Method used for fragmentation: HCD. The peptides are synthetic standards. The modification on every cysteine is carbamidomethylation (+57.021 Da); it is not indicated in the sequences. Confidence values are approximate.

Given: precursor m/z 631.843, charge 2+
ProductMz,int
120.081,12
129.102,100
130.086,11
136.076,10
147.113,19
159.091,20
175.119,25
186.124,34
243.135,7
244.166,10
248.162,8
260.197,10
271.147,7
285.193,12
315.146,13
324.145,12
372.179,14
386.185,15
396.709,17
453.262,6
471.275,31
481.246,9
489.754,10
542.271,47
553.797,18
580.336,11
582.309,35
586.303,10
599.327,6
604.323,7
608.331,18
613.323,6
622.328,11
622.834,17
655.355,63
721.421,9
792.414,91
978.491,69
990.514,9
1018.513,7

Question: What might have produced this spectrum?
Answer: VGKWHLGFYR
Reliability: confident, 99%
Alternative assignments: nothing close

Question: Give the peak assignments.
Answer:
120.081  imm(F)
129.102  a2
136.076  imm(Y)
159.091  imm(W)
175.119  y1
186.124  internal GK
285.193  b3
324.145  internal WH
396.709  y6++
453.262  b4-H2O
471.275  b4
481.246  y7-NH3++
489.754  y7++
542.271  y4
553.797  y8++
580.336  a5
582.309  y9++
608.331  b5
622.834  p-H2O++
655.355  y5
721.421  b6
792.414  y6
978.491  y7